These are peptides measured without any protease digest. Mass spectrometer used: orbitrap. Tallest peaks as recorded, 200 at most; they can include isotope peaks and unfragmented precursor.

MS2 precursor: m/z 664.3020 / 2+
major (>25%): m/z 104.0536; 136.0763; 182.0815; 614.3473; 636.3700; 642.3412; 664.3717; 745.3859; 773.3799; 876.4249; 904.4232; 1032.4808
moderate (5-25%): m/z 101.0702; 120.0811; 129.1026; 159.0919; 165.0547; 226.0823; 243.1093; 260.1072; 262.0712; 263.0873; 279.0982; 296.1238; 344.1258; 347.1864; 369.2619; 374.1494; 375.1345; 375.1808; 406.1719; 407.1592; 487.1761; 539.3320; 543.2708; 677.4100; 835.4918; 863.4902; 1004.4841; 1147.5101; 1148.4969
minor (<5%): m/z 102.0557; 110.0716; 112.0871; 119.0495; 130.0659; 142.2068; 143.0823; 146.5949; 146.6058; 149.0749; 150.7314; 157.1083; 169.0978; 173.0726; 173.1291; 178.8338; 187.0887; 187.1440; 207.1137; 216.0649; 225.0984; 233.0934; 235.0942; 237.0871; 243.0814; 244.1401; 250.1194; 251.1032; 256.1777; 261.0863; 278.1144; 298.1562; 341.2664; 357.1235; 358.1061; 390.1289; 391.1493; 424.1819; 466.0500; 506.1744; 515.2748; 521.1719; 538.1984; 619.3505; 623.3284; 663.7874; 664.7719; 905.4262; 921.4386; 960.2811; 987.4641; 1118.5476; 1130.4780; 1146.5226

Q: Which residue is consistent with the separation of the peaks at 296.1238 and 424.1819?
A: Measured gap 128.0581 versus residue mass 128.0586: a match to glutamine (Q).

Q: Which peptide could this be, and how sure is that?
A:
  RSMPAVMMQNY - confident

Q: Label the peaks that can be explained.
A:
  182.0815 y1
  296.1238 y2
  424.1819 y3
  244.1401 b2
  375.1808 b3
  543.2708 b5
  642.3412 b6
  773.3799 b7
  904.4232 b8
  1032.4808 b9
  1146.5226 b10
  278.1144 y2-H2O
  279.0982 y2-NH3
  406.1719 y3-H2O
  407.1592 y3-NH3
  538.1984 y4-NH3
  347.1864 a3
  515.2748 a5
  614.3473 a6
  745.3859 a7
  876.4249 a8
  1004.4841 a9
  169.0978 int. PA
  235.0942 int. MM-CO
  243.1093 int. QN
  260.1072 int. MQ
  263.0873 int. MM
  374.1494 int. MQN
  391.1493 int. MMQ
  101.0702 immonium Q
  104.0536 immonium M
  112.0871 immonium R-NH3
  136.0763 immonium Y
  905.4262 b8 isotope